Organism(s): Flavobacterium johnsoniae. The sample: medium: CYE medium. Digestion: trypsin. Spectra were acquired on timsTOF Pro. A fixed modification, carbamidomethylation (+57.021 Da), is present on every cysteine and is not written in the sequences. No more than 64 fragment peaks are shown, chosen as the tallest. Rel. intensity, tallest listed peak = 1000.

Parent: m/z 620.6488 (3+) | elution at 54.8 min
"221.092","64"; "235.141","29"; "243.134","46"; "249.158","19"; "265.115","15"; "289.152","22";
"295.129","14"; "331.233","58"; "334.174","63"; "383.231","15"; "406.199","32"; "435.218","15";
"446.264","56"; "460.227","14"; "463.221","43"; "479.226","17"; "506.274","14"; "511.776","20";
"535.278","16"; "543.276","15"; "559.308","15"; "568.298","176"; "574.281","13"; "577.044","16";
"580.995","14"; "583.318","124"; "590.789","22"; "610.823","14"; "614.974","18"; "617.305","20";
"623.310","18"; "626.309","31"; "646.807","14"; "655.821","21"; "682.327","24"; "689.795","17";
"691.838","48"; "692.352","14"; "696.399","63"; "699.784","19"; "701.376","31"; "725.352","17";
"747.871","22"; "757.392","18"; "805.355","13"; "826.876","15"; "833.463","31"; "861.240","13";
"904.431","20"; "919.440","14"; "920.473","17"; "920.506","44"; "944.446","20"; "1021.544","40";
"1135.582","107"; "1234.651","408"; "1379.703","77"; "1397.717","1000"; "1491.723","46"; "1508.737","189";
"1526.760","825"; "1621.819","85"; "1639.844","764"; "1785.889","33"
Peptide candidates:
#1 GYLEYVNTSHIHDLAK	99%
Elemental formula: C84H126N22O26
Theoretical neutral mass: 1858.9214 Da
Precursor mass error: +1.7 ppm
Order taken from the database: G1-Y2, L14-K16
Peak labels:
331.23  y3
446.26  y4
583.32  y5
696.40  y6
833.46  y7
920.51  y8
1021.54  y9
1135.58  y10
568.30  y10^2
1234.65  y11
1397.72  y12
1526.76  y13
1639.84  y14
221.09  b2
334.17  b3
463.22  b4
725.35  b6
1379.70  y12-18
1508.74  y13-18
1621.82  y14-18
1785.89  y15-17
614.97  precursor-17^3
243.13  internal-LE
406.20  internal-YLE